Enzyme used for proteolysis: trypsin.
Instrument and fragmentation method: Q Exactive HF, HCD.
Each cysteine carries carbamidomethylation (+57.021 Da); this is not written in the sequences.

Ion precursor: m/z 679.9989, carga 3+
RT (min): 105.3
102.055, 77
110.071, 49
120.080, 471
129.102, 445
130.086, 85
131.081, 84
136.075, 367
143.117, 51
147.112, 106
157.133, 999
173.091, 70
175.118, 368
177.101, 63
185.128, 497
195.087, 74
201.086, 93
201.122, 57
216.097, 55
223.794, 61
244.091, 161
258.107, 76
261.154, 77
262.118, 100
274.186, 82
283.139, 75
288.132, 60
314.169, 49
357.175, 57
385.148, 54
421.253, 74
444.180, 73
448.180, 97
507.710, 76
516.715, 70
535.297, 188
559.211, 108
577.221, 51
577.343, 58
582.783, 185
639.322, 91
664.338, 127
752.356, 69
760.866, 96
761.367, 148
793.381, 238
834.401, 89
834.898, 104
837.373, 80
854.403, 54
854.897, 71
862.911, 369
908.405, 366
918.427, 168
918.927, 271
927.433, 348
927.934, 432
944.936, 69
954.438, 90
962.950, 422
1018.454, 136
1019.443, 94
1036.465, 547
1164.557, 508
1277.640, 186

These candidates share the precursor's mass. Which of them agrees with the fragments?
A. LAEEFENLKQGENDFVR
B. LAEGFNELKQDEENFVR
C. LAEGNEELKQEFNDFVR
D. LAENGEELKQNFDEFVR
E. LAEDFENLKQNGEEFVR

LAEGFNELKQDEENFVR, labeled B. Match counts for b and y ions: 8 for A, 19 for B, 9 for C, 8 for D and 8 for E.

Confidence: very high, 99%
Annotation: 102.055 imm E; 120.080 imm F; 157.133 a2; 173.091 int. AE-CO; 175.118 y1; 185.128 b2; 201.086 int. AE; 216.097 int. NE-CO; 244.091 int. NE; 258.107 int. AEG; 262.118 int. FN; 274.186 y2; 314.169 b3; 357.175 int. NEL; 421.253 y3; 448.180 int. EGFN; 535.297 y4; 582.783 y9²⁺; 639.322 y10²⁺; 664.338 y5; 760.866 y12²⁺; 761.367 y12²⁺ 13C; 793.381 y6; 834.401 y13²⁺; 834.898 y13²⁺ 13C; 854.403 y14-NH3²⁺; 854.897 y14-NH3²⁺ 13C; 862.911 y14²⁺; 908.405 y7; 918.427 y15-H2O²⁺; 918.927 y15-NH3²⁺; 927.433 y15²⁺; 927.934 y15²⁺ 13C; 954.438 y16-NH3²⁺; 962.950 y16²⁺; 1018.454 y8-H2O; 1019.443 y8-NH3; 1036.465 y8; 1164.557 y9; 1277.640 y10